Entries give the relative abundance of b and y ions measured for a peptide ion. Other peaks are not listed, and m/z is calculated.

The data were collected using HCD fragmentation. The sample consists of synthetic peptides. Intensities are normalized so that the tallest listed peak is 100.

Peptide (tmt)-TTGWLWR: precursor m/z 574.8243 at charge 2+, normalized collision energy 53
175.119 100 "y_1", 489.287 100 "b_3", 331.218 40 "b_1", 432.266 38 "b_2", 675.366 17 "b_4", 361.198 16 "y_2", 474.282 5 "y_3", 717.383 3 "y_5"
660.362 2 "y_4", 818.431 2 "y_6"

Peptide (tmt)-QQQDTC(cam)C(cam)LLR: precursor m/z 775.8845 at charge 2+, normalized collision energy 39
175.119 100 "y_1", 822.396 88 "y_6", 358.229 69 "b_1", 729.373 66 "b_4", 486.287 38 "b_2", 830.421 22 "b_5", 614.346 21 "b_3", 1193.540 18 "y_9"
1150.482 17 "b_7", 990.451 15 "b_6", 288.203 13 "y_2", 401.287 13 "y_3", 937.423 13 "y_7", 1065.482 12 "y_8", 721.348 11 "y_5", 561.318 10 "y_4"
1376.650 9 "b_9", 1263.566 8 "b_8"

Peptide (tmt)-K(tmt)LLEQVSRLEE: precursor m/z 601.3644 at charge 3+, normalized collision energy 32
407.302 100 "b_3^2+", 471.823 99 "b_4^2+", 535.852 80 "b_5^2+", 585.387 80 "b_6^2+", 350.760 71 "b_2^2+", 294.218 49 "b_1^2+", 989.490 45 "y_8", 860.447 37 "y_7"
633.320 27 "y_5", 628.903 23 "b_7^2+", 1102.574 19 "y_9", 732.389 18 "y_6", 148.060 15 "y_1", 1215.658 11 "y_10", 587.428 10 "b_1", 277.103 7 "y_2"
390.187 5 "y_3", 763.495 5 "b_9^2+", 942.639 5 "b_4", 828.016 4 "b_10^2+"

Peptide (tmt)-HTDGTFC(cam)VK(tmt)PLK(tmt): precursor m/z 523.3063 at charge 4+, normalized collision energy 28
601.888 100 "y_6^2+", 586.413 97 "y_3", 472.339 69 "y_4^2+", 521.873 60 "y_5^2+", 675.423 39 "y_7^2+", 502.271 30 "b_9^3+", 371.190 28 "b_5^2+", 376.276 24 "y_1"
741.373 23 "b_5", 293.710 22 "y_3^2+", 524.740 21 "b_7^2+", 292.156 15 "b_3^2+", 444.724 14 "b_6^2+", 752.903 12 "b_9^2+", 888.441 11 "b_6", 583.304 10 "b_3"
640.325 9 "b_4", 754.457 9 "y_9^2+", 320.666 8 "b_4^2+", 367.229 6 "b_1", 489.360 6 "y_2", 1048.472 4 "b_7"

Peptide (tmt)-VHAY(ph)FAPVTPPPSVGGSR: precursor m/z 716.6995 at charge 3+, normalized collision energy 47
390.686 100 "b_4^2+", 466.298 57 "b_2", 537.335 38 "b_3", 659.347 36 "y_7", 329.239 35 "b_1", 233.652 32 "b_2^2+", 756.400 24 "y_8", 853.453 23 "y_9"
269.171 21 "b_3^2+", 378.704 20 "y_8^2+", 780.364 19 "b_4", 464.220 16 "b_5^2+", 562.294 15 "y_6", 330.177 10 "y_7^2+", 376.194 10 "y_4", 927.433 10 "b_5"
175.119 8 "y_1", 475.262 8 "y_5", 998.470 6 "b_6", 954.500 4 "y_10", 499.739 3 "b_6^2+", 319.172 2 "y_3", 427.230 2 "y_9^2+", 837.418 2 "b_13^2+"
262.151 1 "y_2", 1053.569 1 "y_11", 1150.621 1 "y_12"

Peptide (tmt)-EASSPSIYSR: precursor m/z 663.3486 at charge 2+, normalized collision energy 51
175.119 100 "y_1", 604.314 81 "b_4", 359.213 69 "b_1", 517.282 55 "b_3", 430.250 40 "b_2", 788.399 21 "b_6", 262.151 13 "y_2", 722.383 11 "y_6"
425.214 6 "y_3", 538.298 6 "y_4", 701.367 5 "b_5", 625.330 4 "y_5"

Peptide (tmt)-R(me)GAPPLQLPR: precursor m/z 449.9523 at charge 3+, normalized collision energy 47
313.203 100 "b_4^2+", 264.676 59 "b_3^2+", 272.172 39 "y_2", 175.119 38 "y_1", 229.158 32 "b_2^2+", 361.729 24 "b_5^2+", 313.703 23 "y_5^2+", 528.346 22 "b_3"
513.314 19 "y_4", 723.451 16 "y_6", 200.647 14 "b_1^2+", 626.398 13 "y_5", 385.256 11 "y_3", 418.271 9 "b_6^2+", 362.229 8 "y_6^2+", 457.308 8 "b_2"
400.287 6 "b_1", 820.504 4 "y_7", 482.301 3 "b_7^2+", 835.535 3 "b_6", 410.756 2 "y_7^2+", 625.398 1 "b_4", 948.562 1 "y_9"

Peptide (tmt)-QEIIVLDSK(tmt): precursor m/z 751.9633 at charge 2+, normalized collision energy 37
463.308 100 "y_2", 487.271 82 "b_2", 600.355 82 "b_3", 713.440 54 "b_4", 358.229 38 "b_1", 812.508 34 "b_5", 376.276 32 "y_1", 691.419 29 "y_4"
790.487 29 "y_5", 578.335 24 "y_3", 1040.619 24 "b_7", 903.571 23 "y_6", 1145.698 11 "y_8", 925.592 10 "b_6", 1016.655 10 "y_7", 1127.651 5 "b_8"

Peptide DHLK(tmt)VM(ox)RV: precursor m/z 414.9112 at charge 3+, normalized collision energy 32
253.093 100 "b_2", 495.820 42 "y_6^2+", 439.278 28 "y_5^2+", 362.221 23 "b_4^2+", 366.177 16 "b_3", 520.291 9 "y_4", 421.223 7 "y_3", 411.755 5 "b_5^2+"

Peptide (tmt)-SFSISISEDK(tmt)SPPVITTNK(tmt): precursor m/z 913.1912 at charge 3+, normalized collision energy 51
551.303 100 "b_3", 317.202 98 "b_1", 464.271 57 "b_2", 376.276 34 "y_1", 751.419 34 "b_5", 664.387 28 "b_4", 490.319 23 "y_2", 591.366 18 "y_3"
692.414 14 "y_4", 805.498 5 "y_5", 864.503 4 "b_6", 1195.604 4 "b_9", 951.535 3 "b_7"

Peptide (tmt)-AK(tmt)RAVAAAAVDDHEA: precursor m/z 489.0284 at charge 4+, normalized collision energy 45
599.395 100 "b_8^2+", 563.877 63 "b_7^2+", 634.914 60 "b_9^2+", 423.612 36 "b_9^3+", 399.933 30 "b_8^3+", 528.358 20 "b_6^2+", 494.977 17 "b_11^3+", 376.254 16 "b_7^3+"
492.840 8 "b_5^2+", 272.194 6 "b_3^3+", 741.961 6 "b_11^2+", 352.574 5 "b_6^3+", 356.156 5 "y_3", 329.736 4 "b_2^2+", 407.787 4 "b_3^2+", 328.895 3 "b_5^3+"
443.305 3 "b_4^2+", 684.448 3 "b_10^2+", 301.207 2 "b_1", 456.634 2 "b_10^3+", 471.183 2 "y_4", 533.319 2 "b_12^3+", 799.475 2 "b_12^2+"

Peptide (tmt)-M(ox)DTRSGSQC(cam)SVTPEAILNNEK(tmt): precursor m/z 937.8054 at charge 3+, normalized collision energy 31
916.475 100 "y_14^2+", 1256.705 19 "y_9", 778.356 15 "b_12^2+", 846.488 13 "y_5", 733.404 12 "y_4", 1160.592 12 "y_19^2+", 376.276 9 "y_1", 983.464 7 "b_16^2+"
492.233 6 "b_2", 619.361 6 "y_3", 926.922 6 "b_15^2+", 628.856 5 "y_9^2+", 891.403 5 "b_14^2+", 959.572 5 "y_6", 1030.609 5 "y_7", 505.318 4 "y_2"
1357.752 3 "y_10", 678.298 2 "b_10^2+", 679.380 2 "y_10^2+", 1040.006 2 "b_17^2+", 1097.027 2 "b_18^2+", 1159.652 2 "y_8", 1555.704 2 "b_12", 554.766 1 "b_8^2+"
634.782 1 "b_9^2+", 1110.068 1 "y_18^2+", 1218.105 1 "y_20^2+"

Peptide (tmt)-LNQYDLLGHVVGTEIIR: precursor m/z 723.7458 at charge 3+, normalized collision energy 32
787.467 100 "y_7", 642.351 65 "b_9^2+", 1146.636 53 "b_8", 886.536 52 "y_8", 863.446 50 "b_5", 688.399 43 "y_6", 691.885 34 "b_10^2+", 976.530 33 "b_6"
1080.616 28 "y_10", 512.301 26 "y_9^2+", 1089.614 24 "b_7", 741.419 16 "b_11^2+", 540.812 14 "y_10^2+", 585.356 11 "b_3", 653.896 11 "y_12^2+", 1023.595 11 "y_9"
175.119 10 "y_1", 884.975 7 "b_14^2+", 597.354 6 "y_11^2+", 631.377 6 "y_5", 1193.700 6 "y_11", 401.287 5 "y_3", 941.517 5 "b_15^2+", 343.254 4 "b_1"
748.419 4 "b_4", 769.930 3 "b_12^2+", 457.297 2 "b_2", 530.330 2 "y_4", 913.992 2 "y_16^2+", 998.059 2 "b_16^2+", 288.203 1 "y_2", 711.409 1 "y_13^2+"
820.454 1 "b_13^2+", 1306.784 1 "y_12"

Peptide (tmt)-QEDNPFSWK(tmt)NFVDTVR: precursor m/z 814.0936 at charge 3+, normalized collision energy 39
814.443 100 "y_11^2+", 375.235 95 "y_3", 175.119 62 "y_1", 602.298 59 "b_3", 716.341 45 "b_4", 358.229 26 "b_1", 487.271 15 "b_2", 919.991 15 "y_13^2+"
1033.523 15 "b_13^2+", 862.970 13 "y_12^2+", 490.262 9 "y_4", 850.442 9 "y_7", 274.187 8 "y_2", 795.919 7 "b_9^2+", 852.941 7 "b_10^2+", 1133.581 7 "b_15^2+"
740.909 6 "y_10^2+", 120.081 5 "Imm-F", 589.330 5 "y_5", 697.393 5 "y_9^2+", 736.399 5 "y_6", 926.475 5 "b_11^2+", 960.462 5 "b_6", 1047.495 5 "b_7"
604.353 4 "y_8^2+", 1042.026 4 "y_15^2+", 813.394 3 "b_5", 977.505 3 "y_14^2+", 1207.700 3 "y_8", 976.009 2 "b_12^2+", 1084.047 2 "b_14^2+", 1393.779 2 "y_9"
1480.811 2 "y_10", 1233.574 1 "b_8"